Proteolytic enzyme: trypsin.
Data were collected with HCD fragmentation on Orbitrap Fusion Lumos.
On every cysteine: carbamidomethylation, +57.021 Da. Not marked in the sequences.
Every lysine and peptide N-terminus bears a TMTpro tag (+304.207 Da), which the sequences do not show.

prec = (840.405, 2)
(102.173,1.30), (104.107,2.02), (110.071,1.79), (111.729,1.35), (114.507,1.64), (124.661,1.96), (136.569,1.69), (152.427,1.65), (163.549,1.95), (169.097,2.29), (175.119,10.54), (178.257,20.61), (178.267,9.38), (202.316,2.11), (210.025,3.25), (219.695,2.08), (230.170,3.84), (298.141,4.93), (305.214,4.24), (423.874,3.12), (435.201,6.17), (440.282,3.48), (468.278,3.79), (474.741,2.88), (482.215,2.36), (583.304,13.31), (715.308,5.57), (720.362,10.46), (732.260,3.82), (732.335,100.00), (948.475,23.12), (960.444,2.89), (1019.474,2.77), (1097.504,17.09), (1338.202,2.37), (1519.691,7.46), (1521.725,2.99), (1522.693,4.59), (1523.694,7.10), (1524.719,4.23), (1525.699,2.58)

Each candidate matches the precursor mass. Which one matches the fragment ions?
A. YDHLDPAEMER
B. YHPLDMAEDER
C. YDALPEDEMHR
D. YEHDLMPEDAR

Choice A (YDHLDPAEMER). In terms of matched b and y ions, the counts are 10 for A, 2 for B, 4 for C and 2 for D.

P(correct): 0.99
Interpreted peaks:
175.119	y1
435.201	y3
732.335	y6
960.444	y8
1097.504	y9
468.278	b1
583.304	b2
720.362	b3
948.475	b5
474.741	b5++
715.308	y6-NH3
440.282	a1
169.097	internal-PA
298.141	internal-PAE
110.071	Imm-H
305.214	tag ion